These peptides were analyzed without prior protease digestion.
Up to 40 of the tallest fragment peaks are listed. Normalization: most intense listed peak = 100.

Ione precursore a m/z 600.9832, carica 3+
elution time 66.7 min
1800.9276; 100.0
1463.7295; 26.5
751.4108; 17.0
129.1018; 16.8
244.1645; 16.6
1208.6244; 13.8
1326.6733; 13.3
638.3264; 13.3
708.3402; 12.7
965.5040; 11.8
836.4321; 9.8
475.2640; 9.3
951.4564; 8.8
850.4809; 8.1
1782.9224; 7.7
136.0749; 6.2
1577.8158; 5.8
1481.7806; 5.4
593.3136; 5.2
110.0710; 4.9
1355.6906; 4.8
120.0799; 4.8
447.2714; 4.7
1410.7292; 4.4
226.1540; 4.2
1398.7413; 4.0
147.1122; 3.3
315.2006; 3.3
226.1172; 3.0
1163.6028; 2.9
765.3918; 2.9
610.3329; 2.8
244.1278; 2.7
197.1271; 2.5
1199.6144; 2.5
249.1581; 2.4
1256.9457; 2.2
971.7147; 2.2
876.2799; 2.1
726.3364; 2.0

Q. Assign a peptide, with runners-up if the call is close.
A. [Gln->pyro-Glu]-QILHYLVDKDFMAPK 0.99

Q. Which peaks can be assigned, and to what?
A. 110.0710 (imm H), 120.0799 (imm F), 129.1018 (y1-H2O), 136.0749 (imm Y), 147.1122 (y1), 197.1271 (a2), 226.1540 (y2-H2O), 244.1278 (int. DK), 244.1645 (y2), 315.2006 (y3), 447.2714 (a4), 475.2640 (b4), 593.3136 (y5), 610.3329 (a5), 638.3264 (b5), 708.3402 (y6), 751.4108 (b6), 836.4321 (y7), 850.4809 (b7), 951.4564 (y8), 965.5040 (b8), 1163.6028 (y10), 1208.6244 (b10), 1326.6733 (y11), 1355.6906 (b11), 1463.7295 (y12), 1800.9276 (parent)

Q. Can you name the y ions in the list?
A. y1, y2, y3, y5, y6, y7, y8, y10, y11 and y12.

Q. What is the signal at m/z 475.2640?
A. That's b4 at m/z 475.2640, in other words the first 4 residues (QILH), charge 1+.

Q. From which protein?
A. Dispatched RND transporter family member 1 (DISP1, A0ABI0NMI7), residues 476 to 490.

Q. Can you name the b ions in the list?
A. b4, b5, b6, b7, b8, b10 and b11.